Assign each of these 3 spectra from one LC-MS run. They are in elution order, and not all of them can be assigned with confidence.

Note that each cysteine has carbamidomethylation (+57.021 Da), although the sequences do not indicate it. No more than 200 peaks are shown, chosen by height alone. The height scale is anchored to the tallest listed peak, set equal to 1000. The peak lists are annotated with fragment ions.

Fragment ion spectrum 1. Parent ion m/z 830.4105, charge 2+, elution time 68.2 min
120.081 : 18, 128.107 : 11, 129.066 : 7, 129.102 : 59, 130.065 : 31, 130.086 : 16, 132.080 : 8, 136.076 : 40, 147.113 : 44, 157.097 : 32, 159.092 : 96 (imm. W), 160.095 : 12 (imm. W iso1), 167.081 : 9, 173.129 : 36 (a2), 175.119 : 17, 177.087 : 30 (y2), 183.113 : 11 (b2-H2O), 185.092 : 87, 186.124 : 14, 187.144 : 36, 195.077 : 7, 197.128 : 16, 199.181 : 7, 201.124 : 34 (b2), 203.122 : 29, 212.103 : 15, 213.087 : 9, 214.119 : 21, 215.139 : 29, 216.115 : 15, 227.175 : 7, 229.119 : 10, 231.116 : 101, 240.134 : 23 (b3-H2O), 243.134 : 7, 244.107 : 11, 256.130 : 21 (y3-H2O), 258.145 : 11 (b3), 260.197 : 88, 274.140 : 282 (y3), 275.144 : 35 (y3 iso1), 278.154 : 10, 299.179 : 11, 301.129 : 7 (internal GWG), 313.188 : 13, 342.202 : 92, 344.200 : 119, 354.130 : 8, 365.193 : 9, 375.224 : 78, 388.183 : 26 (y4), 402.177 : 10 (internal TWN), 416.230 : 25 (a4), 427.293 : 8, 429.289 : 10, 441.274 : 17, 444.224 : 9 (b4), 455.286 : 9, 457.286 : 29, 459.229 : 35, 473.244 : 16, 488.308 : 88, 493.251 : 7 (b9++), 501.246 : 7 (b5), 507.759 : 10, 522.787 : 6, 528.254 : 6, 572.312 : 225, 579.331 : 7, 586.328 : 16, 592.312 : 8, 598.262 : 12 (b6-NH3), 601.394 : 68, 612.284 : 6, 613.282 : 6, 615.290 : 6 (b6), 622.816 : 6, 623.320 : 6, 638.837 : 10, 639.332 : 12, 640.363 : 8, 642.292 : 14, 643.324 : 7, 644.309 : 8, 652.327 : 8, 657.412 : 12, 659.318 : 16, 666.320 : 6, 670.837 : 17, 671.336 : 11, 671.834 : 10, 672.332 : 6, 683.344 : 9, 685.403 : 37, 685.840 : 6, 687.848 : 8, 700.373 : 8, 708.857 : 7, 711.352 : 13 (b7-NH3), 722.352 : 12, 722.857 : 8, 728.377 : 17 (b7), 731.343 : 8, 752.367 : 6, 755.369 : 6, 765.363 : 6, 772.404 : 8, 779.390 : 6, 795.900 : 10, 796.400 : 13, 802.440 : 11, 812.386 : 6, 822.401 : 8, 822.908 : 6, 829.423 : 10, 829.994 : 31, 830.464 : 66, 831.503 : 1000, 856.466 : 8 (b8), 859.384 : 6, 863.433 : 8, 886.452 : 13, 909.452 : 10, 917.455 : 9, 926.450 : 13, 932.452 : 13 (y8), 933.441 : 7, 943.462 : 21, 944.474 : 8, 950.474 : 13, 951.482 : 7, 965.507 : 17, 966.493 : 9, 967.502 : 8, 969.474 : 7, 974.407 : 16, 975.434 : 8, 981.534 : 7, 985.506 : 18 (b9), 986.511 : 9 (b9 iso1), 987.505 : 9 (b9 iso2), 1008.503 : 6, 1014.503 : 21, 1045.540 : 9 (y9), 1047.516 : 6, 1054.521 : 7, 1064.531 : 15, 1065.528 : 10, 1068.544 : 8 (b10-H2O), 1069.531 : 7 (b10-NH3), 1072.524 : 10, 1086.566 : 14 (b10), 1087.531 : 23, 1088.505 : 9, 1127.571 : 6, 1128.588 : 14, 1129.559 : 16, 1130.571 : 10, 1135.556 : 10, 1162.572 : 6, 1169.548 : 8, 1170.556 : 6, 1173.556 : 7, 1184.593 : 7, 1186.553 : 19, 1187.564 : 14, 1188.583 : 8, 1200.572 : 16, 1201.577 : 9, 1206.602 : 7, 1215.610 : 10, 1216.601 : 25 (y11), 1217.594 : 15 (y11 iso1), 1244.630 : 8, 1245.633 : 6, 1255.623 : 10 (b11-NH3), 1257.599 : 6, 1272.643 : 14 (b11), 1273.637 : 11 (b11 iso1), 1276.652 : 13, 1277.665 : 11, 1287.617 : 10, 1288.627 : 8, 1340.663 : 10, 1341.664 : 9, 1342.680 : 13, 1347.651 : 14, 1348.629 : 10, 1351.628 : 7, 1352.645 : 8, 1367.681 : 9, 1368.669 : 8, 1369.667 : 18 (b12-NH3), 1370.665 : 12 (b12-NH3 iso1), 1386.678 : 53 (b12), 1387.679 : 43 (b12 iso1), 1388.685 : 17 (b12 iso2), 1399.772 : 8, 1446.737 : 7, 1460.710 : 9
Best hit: VTGWGNLKETWNPSA (secure)
Cleavages seen: 12 of 14
Protein match: Prothrombin (f2, A0A8C4GZK5)
Position in protein: 495-509
Species: Dicentrarchus labrax
Observed mass: 1658.806 Da
Peptide ends: one end was not made by the enzyme

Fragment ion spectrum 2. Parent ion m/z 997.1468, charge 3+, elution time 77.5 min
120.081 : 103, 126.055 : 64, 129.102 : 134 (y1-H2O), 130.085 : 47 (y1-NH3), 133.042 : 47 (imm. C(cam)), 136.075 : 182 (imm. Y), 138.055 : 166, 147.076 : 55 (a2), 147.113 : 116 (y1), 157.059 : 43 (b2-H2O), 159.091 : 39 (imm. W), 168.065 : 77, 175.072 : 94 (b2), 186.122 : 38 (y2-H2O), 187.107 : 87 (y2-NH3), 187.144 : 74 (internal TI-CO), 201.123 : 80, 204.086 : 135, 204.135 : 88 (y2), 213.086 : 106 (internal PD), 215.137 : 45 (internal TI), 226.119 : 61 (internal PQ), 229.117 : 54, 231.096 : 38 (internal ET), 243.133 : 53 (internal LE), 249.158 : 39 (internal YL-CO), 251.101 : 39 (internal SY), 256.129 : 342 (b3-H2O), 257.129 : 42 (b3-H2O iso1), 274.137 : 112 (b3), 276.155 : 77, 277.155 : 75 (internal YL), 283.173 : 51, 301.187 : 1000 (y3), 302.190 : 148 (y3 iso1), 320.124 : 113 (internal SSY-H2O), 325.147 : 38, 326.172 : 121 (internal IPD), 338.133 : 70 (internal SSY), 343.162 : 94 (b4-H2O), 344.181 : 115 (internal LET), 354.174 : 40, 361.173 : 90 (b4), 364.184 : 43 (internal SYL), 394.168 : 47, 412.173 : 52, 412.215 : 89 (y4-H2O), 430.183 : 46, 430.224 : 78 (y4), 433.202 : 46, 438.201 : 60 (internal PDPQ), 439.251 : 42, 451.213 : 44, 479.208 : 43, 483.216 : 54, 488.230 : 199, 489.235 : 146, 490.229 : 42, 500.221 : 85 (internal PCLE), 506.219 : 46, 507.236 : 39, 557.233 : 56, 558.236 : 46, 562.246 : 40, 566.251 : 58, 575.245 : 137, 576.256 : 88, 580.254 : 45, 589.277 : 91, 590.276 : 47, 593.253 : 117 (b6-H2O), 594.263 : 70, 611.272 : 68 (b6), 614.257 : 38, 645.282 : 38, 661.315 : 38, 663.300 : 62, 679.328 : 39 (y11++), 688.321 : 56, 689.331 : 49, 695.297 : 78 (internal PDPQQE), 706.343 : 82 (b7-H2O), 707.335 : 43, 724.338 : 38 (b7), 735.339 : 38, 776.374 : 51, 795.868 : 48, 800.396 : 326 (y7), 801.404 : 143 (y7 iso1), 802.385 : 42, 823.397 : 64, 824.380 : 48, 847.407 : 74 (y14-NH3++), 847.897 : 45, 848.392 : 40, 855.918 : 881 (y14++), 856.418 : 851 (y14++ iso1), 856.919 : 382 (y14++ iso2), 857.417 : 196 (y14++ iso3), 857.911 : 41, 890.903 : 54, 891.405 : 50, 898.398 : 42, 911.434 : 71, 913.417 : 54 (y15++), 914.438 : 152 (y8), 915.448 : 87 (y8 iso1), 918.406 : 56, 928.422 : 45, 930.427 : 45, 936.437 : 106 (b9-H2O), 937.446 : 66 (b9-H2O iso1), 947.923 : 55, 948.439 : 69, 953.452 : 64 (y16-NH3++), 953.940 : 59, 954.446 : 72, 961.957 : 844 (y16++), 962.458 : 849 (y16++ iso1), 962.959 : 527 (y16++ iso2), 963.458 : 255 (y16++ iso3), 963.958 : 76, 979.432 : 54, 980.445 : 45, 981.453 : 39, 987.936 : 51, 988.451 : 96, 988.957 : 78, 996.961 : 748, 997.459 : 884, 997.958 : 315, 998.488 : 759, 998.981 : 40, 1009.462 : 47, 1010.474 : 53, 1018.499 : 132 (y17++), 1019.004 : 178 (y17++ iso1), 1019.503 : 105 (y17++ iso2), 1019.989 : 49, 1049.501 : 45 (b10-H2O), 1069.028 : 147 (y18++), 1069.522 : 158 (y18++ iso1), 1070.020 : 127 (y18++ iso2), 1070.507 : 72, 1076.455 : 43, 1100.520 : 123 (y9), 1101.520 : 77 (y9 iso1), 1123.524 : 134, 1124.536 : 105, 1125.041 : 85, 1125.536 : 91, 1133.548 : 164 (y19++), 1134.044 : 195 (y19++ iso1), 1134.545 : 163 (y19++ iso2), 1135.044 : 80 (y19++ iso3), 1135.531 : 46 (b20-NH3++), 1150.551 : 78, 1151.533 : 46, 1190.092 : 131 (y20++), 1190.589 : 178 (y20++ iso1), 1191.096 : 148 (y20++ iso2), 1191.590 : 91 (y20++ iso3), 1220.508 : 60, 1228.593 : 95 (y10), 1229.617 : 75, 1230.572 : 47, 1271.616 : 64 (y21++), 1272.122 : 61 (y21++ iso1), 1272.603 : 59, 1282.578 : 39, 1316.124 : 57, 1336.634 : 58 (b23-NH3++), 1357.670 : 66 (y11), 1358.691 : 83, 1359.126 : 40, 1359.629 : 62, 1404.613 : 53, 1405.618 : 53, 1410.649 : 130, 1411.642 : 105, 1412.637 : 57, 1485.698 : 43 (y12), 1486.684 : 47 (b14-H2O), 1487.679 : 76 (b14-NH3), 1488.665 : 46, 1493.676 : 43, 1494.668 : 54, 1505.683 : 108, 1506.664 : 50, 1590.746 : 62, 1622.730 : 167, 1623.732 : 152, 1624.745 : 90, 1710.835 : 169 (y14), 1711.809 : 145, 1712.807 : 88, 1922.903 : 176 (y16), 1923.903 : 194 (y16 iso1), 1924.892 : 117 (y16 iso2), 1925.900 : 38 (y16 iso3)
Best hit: SSVSSYLETIPDPQQEKWNPCLEPGK (favoured)
Observed mass: 2988.419 Da

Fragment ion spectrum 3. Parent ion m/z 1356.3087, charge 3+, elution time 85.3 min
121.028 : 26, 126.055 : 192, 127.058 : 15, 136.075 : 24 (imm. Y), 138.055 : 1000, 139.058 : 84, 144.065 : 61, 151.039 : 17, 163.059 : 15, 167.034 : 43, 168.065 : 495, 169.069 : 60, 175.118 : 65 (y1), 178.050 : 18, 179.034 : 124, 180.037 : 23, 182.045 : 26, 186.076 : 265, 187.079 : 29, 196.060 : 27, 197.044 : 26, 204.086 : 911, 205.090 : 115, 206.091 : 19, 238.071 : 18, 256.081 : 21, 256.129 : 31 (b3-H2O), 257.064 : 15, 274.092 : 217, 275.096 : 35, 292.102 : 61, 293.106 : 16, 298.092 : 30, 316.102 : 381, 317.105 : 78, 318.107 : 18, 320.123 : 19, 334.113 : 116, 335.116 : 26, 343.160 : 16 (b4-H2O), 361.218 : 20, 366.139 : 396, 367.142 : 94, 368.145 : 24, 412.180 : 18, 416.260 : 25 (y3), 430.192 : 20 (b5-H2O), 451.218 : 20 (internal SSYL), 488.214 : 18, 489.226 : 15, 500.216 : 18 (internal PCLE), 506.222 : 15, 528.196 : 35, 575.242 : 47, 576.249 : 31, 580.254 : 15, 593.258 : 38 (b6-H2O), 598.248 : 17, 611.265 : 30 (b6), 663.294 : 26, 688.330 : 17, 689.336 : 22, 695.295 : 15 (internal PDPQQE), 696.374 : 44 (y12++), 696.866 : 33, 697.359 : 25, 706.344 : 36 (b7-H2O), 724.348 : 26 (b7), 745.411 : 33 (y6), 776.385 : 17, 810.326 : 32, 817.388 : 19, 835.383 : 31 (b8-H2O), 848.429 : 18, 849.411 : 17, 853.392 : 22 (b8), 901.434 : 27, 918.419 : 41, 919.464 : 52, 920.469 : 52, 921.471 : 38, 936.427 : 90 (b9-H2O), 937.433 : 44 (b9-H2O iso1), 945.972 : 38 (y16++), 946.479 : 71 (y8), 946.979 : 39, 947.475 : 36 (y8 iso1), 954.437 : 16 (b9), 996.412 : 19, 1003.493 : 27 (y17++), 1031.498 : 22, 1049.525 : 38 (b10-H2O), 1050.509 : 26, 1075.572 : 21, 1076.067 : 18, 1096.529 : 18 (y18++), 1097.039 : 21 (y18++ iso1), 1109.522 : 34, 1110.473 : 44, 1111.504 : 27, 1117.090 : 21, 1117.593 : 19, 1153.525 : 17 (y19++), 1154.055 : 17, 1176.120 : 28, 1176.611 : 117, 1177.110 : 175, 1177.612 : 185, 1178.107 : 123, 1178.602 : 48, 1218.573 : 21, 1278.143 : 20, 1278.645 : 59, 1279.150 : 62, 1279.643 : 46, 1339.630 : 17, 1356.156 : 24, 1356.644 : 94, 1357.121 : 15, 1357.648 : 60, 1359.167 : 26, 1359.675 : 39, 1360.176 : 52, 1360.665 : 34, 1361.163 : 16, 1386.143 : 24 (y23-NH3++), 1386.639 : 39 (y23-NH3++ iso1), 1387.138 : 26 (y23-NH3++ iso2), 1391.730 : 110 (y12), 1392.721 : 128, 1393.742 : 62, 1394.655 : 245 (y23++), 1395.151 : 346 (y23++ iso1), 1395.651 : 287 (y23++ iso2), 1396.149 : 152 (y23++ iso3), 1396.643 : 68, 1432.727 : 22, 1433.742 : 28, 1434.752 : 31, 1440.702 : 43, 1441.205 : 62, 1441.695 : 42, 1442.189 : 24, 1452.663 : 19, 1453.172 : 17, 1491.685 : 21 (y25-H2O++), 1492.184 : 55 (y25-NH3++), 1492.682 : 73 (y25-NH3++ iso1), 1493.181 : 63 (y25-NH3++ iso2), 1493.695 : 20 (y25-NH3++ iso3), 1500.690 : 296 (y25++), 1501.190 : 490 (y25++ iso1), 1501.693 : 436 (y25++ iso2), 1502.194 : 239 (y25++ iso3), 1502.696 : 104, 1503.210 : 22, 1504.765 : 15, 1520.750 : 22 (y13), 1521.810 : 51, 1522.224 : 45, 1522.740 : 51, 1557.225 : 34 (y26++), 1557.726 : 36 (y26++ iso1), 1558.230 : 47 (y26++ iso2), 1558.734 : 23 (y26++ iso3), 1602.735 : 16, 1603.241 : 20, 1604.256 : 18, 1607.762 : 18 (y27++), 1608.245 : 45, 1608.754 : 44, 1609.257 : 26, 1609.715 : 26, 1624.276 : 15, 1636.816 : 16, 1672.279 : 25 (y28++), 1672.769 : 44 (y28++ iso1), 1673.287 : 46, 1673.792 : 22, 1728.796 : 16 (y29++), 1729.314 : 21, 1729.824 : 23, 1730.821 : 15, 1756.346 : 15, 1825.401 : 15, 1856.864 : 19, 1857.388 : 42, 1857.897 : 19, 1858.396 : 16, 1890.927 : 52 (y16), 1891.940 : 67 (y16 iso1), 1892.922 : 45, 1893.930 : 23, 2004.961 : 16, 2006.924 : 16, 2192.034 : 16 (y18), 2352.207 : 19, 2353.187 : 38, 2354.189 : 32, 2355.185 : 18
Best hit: SSVSSYLETIPDPQQENWN[Deamidated]PCLEPGKYSNTEVLQR (favoured)
Observed mass: 4065.904 Da

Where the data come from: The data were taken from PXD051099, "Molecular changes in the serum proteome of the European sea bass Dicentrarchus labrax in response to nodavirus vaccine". Species: Dicentrarchus labrax. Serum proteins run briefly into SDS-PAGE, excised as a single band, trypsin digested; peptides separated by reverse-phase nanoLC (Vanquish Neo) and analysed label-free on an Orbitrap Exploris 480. Sample conditions: material: blood serum. The enzyme used for digestion was trypsin. Measured on Orbitrap Exploris 480.